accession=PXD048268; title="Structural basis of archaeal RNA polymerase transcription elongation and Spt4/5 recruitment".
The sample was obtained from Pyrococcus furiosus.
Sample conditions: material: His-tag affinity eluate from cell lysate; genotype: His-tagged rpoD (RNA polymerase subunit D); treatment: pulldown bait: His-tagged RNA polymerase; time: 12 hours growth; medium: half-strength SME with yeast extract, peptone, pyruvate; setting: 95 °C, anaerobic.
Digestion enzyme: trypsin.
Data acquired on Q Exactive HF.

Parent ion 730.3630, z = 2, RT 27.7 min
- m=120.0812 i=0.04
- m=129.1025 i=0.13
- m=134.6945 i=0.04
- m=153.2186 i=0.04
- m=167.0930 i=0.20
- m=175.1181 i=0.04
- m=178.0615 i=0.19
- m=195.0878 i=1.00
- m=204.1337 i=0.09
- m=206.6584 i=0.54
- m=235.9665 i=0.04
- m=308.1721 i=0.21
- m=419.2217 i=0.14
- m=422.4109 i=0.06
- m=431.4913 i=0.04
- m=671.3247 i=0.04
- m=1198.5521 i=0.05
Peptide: GHLESFLEQSQGK, 90%
Modified residues: none
Elemental formula: C63H98N18O22
Calculated monoisotopic mass: 1458.7103 Da
Precursor mass error: +0.8 ppm
Intensity explained: 64%
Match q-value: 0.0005
From protein: Serine--tRNA ligase (serS, Q8U1K2)
Organism: Pyrococcus furiosus
Measured neutral mass: 1458.711 Da
Order not shown by the fragments: G1-H2, E4-F6, L7-Q9, S10-Q11, G12-K13
Matched peaks: imm. F at 120.0812; y(1)-H2O+ at 129.1025; a(2)+ at 167.0930; b(2)+ at 195.0878; y(2)+ at 204.1337; b(3)+ at 308.1721; y(4)+ at 419.2217; b(6)+ at 671.3247